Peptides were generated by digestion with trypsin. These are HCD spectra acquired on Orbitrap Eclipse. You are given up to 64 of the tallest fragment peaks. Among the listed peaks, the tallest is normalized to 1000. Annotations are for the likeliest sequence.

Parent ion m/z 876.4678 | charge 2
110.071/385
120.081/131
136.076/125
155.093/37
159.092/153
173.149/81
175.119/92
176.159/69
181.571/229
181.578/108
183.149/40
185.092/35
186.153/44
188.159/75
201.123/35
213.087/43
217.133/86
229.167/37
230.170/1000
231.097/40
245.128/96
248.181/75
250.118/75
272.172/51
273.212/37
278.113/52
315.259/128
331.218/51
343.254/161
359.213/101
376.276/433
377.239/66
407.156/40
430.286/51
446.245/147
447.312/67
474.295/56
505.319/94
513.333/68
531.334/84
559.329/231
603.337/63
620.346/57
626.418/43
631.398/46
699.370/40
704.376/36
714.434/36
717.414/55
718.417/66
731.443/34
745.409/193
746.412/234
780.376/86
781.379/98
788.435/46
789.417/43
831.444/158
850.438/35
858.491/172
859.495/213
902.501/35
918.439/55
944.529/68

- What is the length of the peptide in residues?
  Its length is 10 residues.

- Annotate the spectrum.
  [(376.276, "y1 +K[TMT6plex]"), (505.319, "y2 +E"), (850.438, "y5 +EES"), (343.254, "b1 +[TMT6plex]-L"), (474.295, "b2 +M"), (603.337, "b3 +E"), (789.417, "b4 +W"), (902.501, "b5 +L"), (315.259, "a1"), (159.092, "imm(W)"), (230.170, "whole tag")]

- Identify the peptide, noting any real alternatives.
  [TMT6plex]-LMEWLEESEK[TMT6plex]
Conf.: confident, 99%
Alternatives: nothing close